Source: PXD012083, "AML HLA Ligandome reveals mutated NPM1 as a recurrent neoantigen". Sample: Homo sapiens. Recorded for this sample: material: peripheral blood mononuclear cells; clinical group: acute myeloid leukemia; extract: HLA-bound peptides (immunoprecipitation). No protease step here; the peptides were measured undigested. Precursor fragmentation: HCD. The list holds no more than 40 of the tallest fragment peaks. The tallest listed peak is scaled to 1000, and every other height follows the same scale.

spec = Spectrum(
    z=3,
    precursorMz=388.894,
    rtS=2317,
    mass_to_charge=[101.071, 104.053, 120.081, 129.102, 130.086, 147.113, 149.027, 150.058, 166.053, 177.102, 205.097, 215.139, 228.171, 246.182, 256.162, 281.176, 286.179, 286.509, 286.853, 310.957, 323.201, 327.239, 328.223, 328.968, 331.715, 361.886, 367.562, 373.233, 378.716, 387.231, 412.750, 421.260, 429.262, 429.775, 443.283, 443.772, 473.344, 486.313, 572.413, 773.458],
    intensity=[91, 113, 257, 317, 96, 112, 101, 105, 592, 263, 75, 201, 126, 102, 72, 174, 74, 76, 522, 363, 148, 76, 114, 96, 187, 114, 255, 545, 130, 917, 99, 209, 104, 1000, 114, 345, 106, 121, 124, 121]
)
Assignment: RRFKGQILM(ox)
Match confidence: 0.99
Elemental formula: C51H89N17O12S
Calculated monoisotopic mass: 1163.6597 Da
Share of listed intensity explained: 38%
Source protein: Large ribosomal subunit protein eL32 (RPL32, P62910)
Taxon: Homo sapiens
Observed mass: 1163.660 Da
Assigned peaks: 101.071: Imm-Q, 104.053: Imm-M, 120.081: Imm-F, 166.053: y1, 215.139: y2-CH4SO, 286.179: b4-NH3²⁺, 323.201: b5²⁺, 328.223: y3-CH4SO, 367.562: precursor-CH4SO³⁺, 378.716: b6-NH3²⁺, 387.231: b6²⁺, 443.772: b7²⁺, 773.458: b6